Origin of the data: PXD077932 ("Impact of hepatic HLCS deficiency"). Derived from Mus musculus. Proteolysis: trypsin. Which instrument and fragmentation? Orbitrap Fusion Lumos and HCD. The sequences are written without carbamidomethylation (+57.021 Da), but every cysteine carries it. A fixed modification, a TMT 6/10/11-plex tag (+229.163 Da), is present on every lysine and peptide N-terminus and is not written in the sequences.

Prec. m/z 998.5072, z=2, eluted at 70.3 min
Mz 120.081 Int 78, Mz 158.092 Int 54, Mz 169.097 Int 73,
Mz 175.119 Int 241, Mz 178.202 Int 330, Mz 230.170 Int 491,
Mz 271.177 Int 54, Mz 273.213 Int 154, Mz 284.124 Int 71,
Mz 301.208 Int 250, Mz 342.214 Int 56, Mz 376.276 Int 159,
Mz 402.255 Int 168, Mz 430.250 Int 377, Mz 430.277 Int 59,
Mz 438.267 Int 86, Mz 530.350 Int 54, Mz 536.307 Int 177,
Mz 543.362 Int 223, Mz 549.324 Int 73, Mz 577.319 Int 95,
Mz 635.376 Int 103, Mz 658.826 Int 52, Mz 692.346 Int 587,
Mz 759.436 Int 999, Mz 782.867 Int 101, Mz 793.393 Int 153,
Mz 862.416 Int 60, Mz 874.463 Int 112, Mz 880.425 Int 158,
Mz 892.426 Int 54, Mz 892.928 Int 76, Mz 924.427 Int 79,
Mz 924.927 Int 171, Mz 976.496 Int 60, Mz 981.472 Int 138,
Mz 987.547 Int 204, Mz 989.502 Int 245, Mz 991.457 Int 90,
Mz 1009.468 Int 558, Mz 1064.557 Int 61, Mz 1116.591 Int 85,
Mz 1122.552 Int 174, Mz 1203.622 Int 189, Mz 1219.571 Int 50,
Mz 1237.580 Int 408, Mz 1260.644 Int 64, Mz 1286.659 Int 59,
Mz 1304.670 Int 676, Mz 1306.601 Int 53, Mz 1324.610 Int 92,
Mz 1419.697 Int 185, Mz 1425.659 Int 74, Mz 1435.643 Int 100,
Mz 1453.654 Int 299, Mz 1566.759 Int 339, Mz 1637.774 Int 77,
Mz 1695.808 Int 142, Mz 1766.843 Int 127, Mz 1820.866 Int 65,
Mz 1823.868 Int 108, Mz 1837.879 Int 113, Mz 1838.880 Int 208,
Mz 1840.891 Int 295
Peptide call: AEFDTSEIDSEIAALR (confidence 0.99)
Elemental formula: C83[13C]4H139N20[15N]O32 | Theoretical neutral mass: 1995.0000 Da | Explained intensity: 73% | Backbone bonds with an ion: 14 of 15 | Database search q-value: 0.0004 | From protein: Mannose-binding protein C (Mbl2, P41317) | Residues: 97-112 | Taxon: Mus musculus | Measured neutral mass: 1995.000 Da
Explained peaks: 120.081 -> immonium F | 158.092 -> y1-NH3 | 175.119 -> y1 | 230.170 -> cleaved tag | 271.177 -> y2-NH3 | 273.213 -> a1 | 301.208 -> b1 | 342.214 -> y3-NH3 | 402.255 -> a2 | 430.250 -> b2 | 430.277 -> y4 | 543.362 -> y5 | 549.324 -> a3 | 577.319 -> b3 | 692.346 -> b4 | 759.436 -> y7 | 793.393 -> b5 | 862.416 -> b6-H2O | 874.463 -> y8 | 880.425 -> b6 | 981.472 -> a7 | 987.547 -> y9 | 989.502 -> precursor-H2O++ | 991.457 -> b7-H2O | 1009.468 -> b7 | 1116.591 -> y10 | 1122.552 -> b8 | 1203.622 -> y11 | 1219.571 -> b9-H2O | 1237.580 -> b9 | 1286.659 -> y12-H2O | 1304.670 -> y12 | 1306.601 -> b10-H2O | 1324.610 -> b10 | 1419.697 -> y13 | 1425.659 -> a11 | 1435.643 -> b11-H2O | 1453.654 -> b11 | 1637.774 -> b13 | 1695.808 -> y15